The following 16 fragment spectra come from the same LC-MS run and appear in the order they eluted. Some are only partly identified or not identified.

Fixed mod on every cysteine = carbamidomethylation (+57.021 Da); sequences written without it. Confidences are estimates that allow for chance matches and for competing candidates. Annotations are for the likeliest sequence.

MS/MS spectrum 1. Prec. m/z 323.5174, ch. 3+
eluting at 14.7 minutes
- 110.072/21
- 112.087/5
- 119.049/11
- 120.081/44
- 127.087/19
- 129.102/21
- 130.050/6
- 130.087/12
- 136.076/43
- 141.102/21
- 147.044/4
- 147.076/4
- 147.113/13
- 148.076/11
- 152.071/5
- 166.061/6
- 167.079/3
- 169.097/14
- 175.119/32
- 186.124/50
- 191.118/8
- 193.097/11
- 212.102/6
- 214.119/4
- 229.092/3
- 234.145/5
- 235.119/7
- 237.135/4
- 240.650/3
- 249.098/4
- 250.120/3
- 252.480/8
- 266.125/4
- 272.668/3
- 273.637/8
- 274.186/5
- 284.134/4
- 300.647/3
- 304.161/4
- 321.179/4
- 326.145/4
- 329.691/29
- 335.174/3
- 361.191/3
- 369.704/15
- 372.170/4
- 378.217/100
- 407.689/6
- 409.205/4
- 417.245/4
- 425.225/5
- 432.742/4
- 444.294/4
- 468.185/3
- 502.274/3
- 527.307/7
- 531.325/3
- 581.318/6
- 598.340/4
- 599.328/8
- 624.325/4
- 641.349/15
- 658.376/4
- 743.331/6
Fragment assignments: y6^2+ 378.22, a2 186.12, y1 175.12, y5^2+ 329.69, y5-NH3 641.35, y6-NH3^2+ 369.70, y6^3+ 252.48, y4-NH3 527.31, internal PNNVR 581.32, Imm-R-NH3 112.09, y5 658.38, y5-NH3^2+ 321.18, b2 214.12, internal PNN 326.15, y4^2+ 272.67
Interpretation: NVPNNVRR
ID confidence: 0.98
PTMs: none | Backbone bonds with an ion: 4 of 7

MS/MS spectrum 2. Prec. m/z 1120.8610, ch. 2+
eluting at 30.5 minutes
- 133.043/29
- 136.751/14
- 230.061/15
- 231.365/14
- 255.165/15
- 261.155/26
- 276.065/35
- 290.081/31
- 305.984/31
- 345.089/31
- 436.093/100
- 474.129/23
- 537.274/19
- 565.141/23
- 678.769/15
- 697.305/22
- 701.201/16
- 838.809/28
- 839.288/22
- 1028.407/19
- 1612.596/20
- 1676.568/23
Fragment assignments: b3 436.09, b2 276.07, internal CE 290.08, a1 133.04, y13^2+ 838.81, y2 261.16, b4 565.14, y13 1676.57, y5 697.31, y13-CH4SO 1612.60, y4 537.27, y8 1028.41
Interpretation: CDCEPCEM(ox)DSDECFENK
ID confidence: 0.90
PTMs: oxidation on M8 | Backbone bonds with an ion: 7 of 16

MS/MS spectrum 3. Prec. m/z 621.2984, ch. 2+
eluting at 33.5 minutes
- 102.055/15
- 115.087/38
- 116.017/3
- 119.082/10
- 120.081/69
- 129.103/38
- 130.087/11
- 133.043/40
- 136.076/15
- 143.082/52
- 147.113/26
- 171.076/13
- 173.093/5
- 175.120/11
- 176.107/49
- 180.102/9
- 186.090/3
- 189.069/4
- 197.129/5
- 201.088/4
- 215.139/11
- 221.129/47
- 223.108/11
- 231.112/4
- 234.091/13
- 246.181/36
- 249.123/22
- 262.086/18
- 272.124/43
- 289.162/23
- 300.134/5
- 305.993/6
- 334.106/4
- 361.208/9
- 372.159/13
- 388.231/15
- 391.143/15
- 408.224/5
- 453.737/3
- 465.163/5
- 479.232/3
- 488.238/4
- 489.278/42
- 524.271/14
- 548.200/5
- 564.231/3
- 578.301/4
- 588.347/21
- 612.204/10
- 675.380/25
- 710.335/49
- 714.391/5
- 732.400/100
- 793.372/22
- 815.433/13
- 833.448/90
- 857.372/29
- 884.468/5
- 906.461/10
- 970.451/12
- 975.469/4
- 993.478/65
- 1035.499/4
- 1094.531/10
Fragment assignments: y8 732.40, y9 833.45, Imm-F 120.08, y10 993.48, a2 221.13, y5 489.28, Imm-C(cam) 133.04, y7 675.38, y3 289.16, b2 249.12, y6 588.35, internal TC 262.09, b3-H2O 391.14, y4 388.23, y9-H2O 815.43, internal TC-CO 234.09, y1 175.12, y11 1094.53, y9-H2O^2+ 408.22, y8-H2O 714.39, y10-H2O 975.47, b2-H2O 231.11, y10-H2O^2+ 488.24
Interpretation: FTCTGSVTVGGR
ID confidence: 0.99
PTMs: only the fixed ones | Backbone bonds with an ion: 10 of 11
Likely co-fragmented peptide: AAEIM(ox)GEYDVK, charge 2, m/z 621.29; its peaks: b2 143.08, y1 147.11, y2 246.18, b3 272.12, y3 361.21, y4 524.27, y6 710.34, y7 857.37, y8 970.45

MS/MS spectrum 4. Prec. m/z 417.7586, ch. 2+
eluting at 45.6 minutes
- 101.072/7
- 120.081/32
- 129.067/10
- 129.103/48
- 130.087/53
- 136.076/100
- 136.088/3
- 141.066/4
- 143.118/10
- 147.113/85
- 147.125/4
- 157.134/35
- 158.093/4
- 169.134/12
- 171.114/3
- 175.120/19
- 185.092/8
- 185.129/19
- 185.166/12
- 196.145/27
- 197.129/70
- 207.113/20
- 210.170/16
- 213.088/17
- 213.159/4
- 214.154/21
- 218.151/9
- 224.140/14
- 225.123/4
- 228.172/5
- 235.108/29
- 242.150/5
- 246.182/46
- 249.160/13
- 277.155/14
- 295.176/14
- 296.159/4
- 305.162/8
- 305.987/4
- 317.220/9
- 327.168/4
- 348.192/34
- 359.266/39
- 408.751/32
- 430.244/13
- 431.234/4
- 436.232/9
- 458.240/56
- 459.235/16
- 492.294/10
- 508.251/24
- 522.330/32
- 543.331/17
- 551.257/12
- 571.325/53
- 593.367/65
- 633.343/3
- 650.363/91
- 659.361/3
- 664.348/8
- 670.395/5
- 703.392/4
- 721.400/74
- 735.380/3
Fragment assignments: Imm-Y 136.08, y1 147.11, y5 593.37, b4-H2O 458.24, b5-H2O 571.33, y1-NH3 130.09, y1-H2O 129.10, y2 246.18, y3 359.27, internal LA-CO 157.13, internal LAY 348.19, y4 522.33, p-H2O^2+ 408.75, internal AY 235.11, a2 214.15, internal AY-CO 207.11, internal LA 185.13, internal YL 277.16, b3-H2O 295.18, b2-H2O 224.14, internal YL-CO 249.16, internal LV-CO 185.17, a1 101.07, b2 242.15, b6-H2O 670.40, y2-H2O 228.17, b3-NH3 296.16, internal LV 213.16, b2-NH3 225.12
Interpretation: QLAYLVK
ID confidence: 0.99
PTMs: none | Backbone bonds with an ion: 5 of 6

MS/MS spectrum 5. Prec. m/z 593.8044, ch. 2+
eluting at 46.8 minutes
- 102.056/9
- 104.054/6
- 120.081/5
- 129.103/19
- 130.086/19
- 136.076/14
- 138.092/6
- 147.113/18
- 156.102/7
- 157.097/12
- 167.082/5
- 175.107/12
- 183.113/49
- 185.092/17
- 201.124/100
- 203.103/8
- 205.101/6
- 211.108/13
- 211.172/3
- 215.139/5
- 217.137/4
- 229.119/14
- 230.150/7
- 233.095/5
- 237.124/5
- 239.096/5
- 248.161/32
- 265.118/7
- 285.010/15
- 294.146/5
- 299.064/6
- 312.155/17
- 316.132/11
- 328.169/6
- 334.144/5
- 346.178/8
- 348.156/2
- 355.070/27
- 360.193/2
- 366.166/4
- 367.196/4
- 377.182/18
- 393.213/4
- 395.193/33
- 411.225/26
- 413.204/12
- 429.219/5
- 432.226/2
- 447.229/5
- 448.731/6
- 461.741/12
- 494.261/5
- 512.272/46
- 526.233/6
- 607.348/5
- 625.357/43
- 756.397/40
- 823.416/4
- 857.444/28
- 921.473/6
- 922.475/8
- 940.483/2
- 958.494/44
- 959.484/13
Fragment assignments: a2 201.12, y4 512.27, y8 958.49, y5 625.36, y6 756.40, y2 248.16, y7 857.44, y3 411.23, y1-H2O 129.10, y1-NH3 130.09, y1 147.11, b3-H2O 312.16, internal TT-H2O 185.09, b2 229.12, Imm-Y 136.08, b2-H2O 211.11, b4-H2O 413.20, internal TT-CO 175.11, internal TTM-H2O 316.13, a1 102.06, internal TT 203.10, internal TMI 346.18, internal TY 265.12, y2-H2O 230.15, internal TMI-H2O 328.17, internal TM-CO 205.10, Imm-M 104.05, y4-H2O 494.26, internal TY-CO 237.12, internal TM 233.10, internal IT 215.14, internal TTMI 447.23, y5-H2O 607.35, internal TTM 334.14, y3-H2O 393.21, internal TYT 366.17, y8-H2O 940.48, internal TYT-H2O 348.16
Interpretation: EVTTMITYTK
ID confidence: 0.99
PTMs: none | Backbone bonds with an ion: 8 of 9

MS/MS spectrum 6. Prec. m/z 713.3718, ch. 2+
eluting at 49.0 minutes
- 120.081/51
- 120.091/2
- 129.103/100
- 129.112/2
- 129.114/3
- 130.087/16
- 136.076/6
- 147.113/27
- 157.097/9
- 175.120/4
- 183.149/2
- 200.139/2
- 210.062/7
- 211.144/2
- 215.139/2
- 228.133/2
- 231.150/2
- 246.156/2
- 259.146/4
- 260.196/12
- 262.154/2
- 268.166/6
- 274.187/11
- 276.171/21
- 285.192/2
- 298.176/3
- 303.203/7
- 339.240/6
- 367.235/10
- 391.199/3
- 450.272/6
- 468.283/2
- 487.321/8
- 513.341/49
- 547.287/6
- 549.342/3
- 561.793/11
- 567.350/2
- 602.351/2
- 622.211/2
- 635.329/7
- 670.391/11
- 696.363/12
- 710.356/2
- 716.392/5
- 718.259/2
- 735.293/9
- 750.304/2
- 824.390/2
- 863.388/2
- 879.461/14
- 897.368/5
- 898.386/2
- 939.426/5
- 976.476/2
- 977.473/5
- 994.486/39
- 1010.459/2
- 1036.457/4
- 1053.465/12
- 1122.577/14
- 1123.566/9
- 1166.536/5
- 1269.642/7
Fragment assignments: a2 129.10, Imm-F 120.08, y8 994.49, y1 147.11, a3 276.17, y1-NH3 130.09, y7 879.46, y9 1122.58, y2 260.20, b9 1053.47, y9^2+ 561.79, b2 157.10, y4 487.32, y10^2+ 635.33, y10 1269.64, b5 547.29, Imm-Y 136.08, b8 939.43, y6 716.39, y8-NH3 977.47, b10 1166.54, internal FKD 391.20, internal NL 228.13, y5 602.35, y8-H2O 976.48, internal NL-CO 200.14, b6 710.36, b7 824.39
Interpretation: GVFKDYNDNLIK
ID confidence: 0.99
PTMs: none | Backbone bonds with an ion: 10 of 11

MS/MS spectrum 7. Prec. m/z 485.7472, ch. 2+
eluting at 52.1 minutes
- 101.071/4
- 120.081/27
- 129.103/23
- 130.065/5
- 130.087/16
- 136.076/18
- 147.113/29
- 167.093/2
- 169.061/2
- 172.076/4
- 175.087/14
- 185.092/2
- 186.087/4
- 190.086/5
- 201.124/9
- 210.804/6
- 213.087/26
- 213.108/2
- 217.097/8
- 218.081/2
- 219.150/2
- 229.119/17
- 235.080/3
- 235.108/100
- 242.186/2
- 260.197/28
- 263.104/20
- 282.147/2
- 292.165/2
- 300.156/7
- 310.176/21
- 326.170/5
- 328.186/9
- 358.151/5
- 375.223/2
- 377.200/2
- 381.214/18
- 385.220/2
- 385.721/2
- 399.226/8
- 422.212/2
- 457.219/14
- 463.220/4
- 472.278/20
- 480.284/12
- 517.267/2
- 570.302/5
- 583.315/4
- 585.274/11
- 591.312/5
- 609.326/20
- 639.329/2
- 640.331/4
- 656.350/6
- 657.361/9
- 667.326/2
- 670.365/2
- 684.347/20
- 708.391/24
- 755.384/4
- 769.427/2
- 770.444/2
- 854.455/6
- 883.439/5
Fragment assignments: a2 235.11, y1 147.11, Imm-F 120.08, y6 708.39, y1-H2O 129.10, y2 310.18, b2 263.10, y5 609.33, Imm-Y 136.08, y3 381.21, internal VE 229.12, y1-NH3 130.09, y4 480.28, internal VEV 328.19, internal VE-CO 201.12, internal VEVA 399.23, internal EVA 300.16, y5-H2O 591.31, internal EVAY 463.22, internal EVA-H2O 282.15, y2-H2O 292.17
Interpretation: DFVEVAYK
ID confidence: 0.99
PTMs: none | Backbone bonds with an ion: 6 of 7

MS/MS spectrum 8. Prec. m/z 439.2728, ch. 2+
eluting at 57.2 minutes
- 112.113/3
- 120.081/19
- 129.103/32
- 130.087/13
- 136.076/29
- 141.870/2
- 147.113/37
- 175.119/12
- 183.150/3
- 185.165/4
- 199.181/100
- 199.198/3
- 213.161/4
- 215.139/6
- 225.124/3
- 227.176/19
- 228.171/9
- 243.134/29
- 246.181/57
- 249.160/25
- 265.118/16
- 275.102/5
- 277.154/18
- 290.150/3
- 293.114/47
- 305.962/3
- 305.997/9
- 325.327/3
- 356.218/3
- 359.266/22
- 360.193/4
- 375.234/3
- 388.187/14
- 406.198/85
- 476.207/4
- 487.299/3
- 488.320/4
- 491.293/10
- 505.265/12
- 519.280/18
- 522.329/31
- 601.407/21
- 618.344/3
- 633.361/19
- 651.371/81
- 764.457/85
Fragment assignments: a2 199.18, y6 764.46, internal LEY 406.20, y5 651.37, y2 246.18, internal EY 293.11, y1 147.11, y1-H2O 129.10, y4 522.33, internal LE 243.13, Imm-Y 136.08, internal YI-CO 249.16, y3 359.27, b2 227.18, y5-H2O 633.36, b4 519.28, internal YI 277.15, internal EY-CO 265.12, internal LEY-H2O 388.19, y1-NH3 130.09, internal EYIV 505.27, y2-H2O 228.17, internal LE-CO 215.14, internal EY-H2O 275.10, internal IV 213.16, internal IV-CO 185.17, internal LE-H2O 225.12, b3 356.22
Interpretation: ILEYIVK
ID confidence: 0.99
PTMs: none | Backbone bonds with an ion: 6 of 6

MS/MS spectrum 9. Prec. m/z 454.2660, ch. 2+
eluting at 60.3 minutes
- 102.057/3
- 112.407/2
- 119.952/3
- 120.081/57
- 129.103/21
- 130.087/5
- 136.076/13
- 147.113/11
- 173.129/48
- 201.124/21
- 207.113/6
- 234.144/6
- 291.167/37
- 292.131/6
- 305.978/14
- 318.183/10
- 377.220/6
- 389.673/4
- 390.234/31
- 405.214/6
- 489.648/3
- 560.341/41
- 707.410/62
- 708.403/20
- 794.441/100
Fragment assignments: y8 794.44, y7 707.41, Imm-F 120.08, a2 173.13, y6 560.34, y3 291.17, y4 390.23, y1-H2O 129.10, b2 201.12, y1 147.11, internal FGL 318.18, b4 405.21, a4 377.22, y2 234.14, internal SFG 292.13, y1-NH3 130.09
Interpretation: ISFGLVGSK
ID confidence: 0.99
PTMs: none | Backbone bonds with an ion: 8 of 8

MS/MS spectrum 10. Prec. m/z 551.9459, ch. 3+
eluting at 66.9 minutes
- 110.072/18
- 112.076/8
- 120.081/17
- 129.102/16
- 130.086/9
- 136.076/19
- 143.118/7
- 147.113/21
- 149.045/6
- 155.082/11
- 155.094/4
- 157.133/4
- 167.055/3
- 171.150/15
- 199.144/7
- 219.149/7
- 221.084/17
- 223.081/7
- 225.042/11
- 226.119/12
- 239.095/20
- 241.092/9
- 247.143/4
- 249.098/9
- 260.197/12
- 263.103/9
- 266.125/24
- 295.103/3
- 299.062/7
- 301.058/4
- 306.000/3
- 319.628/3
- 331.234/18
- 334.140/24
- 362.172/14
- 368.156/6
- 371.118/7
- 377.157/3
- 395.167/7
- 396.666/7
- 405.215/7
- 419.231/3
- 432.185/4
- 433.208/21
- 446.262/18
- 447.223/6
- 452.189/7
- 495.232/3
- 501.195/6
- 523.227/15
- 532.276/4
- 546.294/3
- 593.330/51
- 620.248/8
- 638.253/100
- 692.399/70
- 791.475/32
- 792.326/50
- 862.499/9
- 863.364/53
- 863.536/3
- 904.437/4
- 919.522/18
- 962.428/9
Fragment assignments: b6 638.25, y6 692.40, b9 863.36, y5 593.33, b8 792.33, y7 791.48, b2 266.13, internal FDA 334.14, y1 147.11, internal VFDA 433.21, Imm-H 110.07, y3 331.23, y9 919.52, y4 446.26, Imm-F 120.08, y1-H2O 129.10, internal VV-CO 171.15, b5 523.23, internal VFD 362.17, internal PGA 226.12, y2 260.20, internal PG 155.08, internal FD 263.10, y1-NH3 130.09, y8 862.50, b2-NH3 249.10, b10 962.43, b6-H2O 620.25, b4 452.19, b3 395.17, internal VV 199.14, internal VF-CO 219.15, b8^2+ 396.67, internal FDAI 447.22, b7^2+ 368.16, internal VF 247.14, b9^2+ 432.19, b3-H2O 377.16, a5 495.23, b6^2+ 319.63
Interpretation: HQEGADPGAVVFDAIK
ID confidence: 0.99
PTMs: none | Backbone bonds with an ion: 14 of 15

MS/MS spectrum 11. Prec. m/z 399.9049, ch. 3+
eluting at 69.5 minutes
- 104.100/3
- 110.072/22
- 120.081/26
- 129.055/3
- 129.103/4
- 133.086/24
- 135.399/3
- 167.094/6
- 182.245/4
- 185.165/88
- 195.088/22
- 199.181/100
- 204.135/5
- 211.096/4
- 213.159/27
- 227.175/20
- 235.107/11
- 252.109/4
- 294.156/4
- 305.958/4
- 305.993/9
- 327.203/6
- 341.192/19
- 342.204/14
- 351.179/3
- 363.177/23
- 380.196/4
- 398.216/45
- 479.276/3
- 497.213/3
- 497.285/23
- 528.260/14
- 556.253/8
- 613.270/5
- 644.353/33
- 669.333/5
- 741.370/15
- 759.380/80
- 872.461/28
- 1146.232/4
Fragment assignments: internal IL-CO 199.18, a2 185.17, y7 759.38, y4 398.22, y6 644.35, y8 872.46, b2 213.16, Imm-F 120.08, y5 497.29, Imm-H 110.07, internal GH 195.09, internal IL 227.18, y3 341.19, y7-H2O 741.37, internal LID 342.20, internal GH-CO 167.09, y2 204.14, internal VGH 294.16, internal GHG 252.11, y7^2+ 380.20, y1-H2O 129.10, internal VGHG 351.18
Interpretation: VILIDFVGHGK
ID confidence: 0.99
PTMs: none | Backbone bonds with an ion: 8 of 10

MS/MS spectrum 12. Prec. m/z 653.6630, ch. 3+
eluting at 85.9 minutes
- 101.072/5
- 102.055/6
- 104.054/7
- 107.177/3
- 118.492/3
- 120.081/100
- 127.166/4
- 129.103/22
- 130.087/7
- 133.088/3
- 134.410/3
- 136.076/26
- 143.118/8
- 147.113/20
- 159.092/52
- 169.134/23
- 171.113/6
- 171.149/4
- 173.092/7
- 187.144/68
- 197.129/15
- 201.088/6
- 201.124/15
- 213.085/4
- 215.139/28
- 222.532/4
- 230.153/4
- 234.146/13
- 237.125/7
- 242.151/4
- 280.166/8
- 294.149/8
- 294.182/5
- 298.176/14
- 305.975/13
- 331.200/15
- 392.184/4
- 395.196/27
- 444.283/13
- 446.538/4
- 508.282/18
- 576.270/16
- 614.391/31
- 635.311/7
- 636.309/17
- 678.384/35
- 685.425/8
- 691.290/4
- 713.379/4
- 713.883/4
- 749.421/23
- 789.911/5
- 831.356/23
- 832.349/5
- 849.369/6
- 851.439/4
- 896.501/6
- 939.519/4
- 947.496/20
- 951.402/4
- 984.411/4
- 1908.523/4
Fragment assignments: Imm-F 120.08, a2 187.14, y6 678.38, y6-CH4SO 614.39, b2 215.14, y3 395.20, Imm-Y 136.08, y7 749.42, y1-H2O 129.10, y1 147.11, y4 508.28, internal PVTYD 576.27, internal VT 201.12, y3-CH4SO 331.20, b2-H2O 197.13, internal PVT 298.18, y4-CH4SO 444.28, internal PVT-H2O 280.17, y7-CH4SO 685.43, internal GI-CO 143.12, y2 294.15, y1-NH3 130.09, Imm-M 104.05, internal GI 171.11, b3-H2O 294.18, internal PVTYDD 691.29, internal AGI 242.15
Interpretation: TLPVTYDDGTFAGIITM(ox)K
ID confidence: 0.90
PTMs: oxidation on M17 | Backbone bonds with an ion: 7 of 17

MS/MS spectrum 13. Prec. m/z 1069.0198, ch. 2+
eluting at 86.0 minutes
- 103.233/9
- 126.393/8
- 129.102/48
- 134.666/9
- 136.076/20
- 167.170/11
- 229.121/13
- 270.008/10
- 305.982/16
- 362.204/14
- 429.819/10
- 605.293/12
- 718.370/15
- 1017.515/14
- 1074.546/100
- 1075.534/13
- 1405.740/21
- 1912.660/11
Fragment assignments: y10 1074.55, y1-H2O 129.10, y13 1405.74, y6 718.37, y3 362.20, y9 1017.52, b2 229.12, y5 605.29
Interpretation: VESDDSVFAIGGLELNENTK
ID confidence: 0.90
PTMs: none | Backbone bonds with an ion: 7 of 19

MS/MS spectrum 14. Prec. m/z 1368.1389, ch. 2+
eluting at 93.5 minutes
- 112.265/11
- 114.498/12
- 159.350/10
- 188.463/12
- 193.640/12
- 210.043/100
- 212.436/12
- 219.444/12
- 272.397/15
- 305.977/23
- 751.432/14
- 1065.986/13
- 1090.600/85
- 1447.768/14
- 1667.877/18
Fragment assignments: y9 1090.60, y14 1667.88, y6 751.43, y12 1447.77
Interpretation: MVENSCEAFGYELDPEIKDIFTK
ID confidence: 0.60
Also possible: another sequence or form, probability 0.40

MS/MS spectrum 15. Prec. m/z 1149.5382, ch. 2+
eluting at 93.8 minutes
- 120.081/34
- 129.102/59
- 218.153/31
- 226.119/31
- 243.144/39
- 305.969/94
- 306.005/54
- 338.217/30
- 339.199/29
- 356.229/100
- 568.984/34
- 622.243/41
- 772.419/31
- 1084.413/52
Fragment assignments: b3 356.23, y1-H2O 129.10, y9 1084.41, y5 622.24, b2 243.14, b2-NH3 226.12, y2 218.15, b3-H2O 338.22, b3-NH3 339.20
Interpretation: NKIVDAMTELVSM(ox)DICEDAK
ID confidence: 0.85
Also possible: NKIVDAM(ox)TELVSMDICEDAK, probability 0.05
Positional isomers that this scan does not fully resolve.
PTMs: oxidation on M13 | Backbone bonds with an ion: 5 of 19

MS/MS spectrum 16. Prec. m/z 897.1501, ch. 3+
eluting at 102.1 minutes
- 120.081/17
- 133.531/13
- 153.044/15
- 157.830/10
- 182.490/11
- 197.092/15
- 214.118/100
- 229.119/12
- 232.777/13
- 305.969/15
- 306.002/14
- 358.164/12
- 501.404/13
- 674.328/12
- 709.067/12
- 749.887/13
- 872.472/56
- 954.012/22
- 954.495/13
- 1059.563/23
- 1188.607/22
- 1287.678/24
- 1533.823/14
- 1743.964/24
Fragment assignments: b2 214.12, y15^2+ 872.47, y11 1287.68, y15 1743.96, y9 1059.56, y16^2+ 954.01, y10 1188.61, Imm-F 120.08, b2-NH3 197.09, y13 1533.82, internal VE 229.12
Interpretation: VNVEDLIYPLFVVEGENIKEEIK
ID confidence: 0.90
PTMs: none | Backbone bonds with an ion: 7 of 22

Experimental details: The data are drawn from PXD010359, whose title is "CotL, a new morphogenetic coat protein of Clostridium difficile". Sample source (organism): Clostridioides difficile 630. Conditions of this sample: strain: 630; material: spores; extract: total spore proteins, urea 8 M. The digest was prepared with trypsin. Data were collected with HCD fragmentation on Q Exactive HF.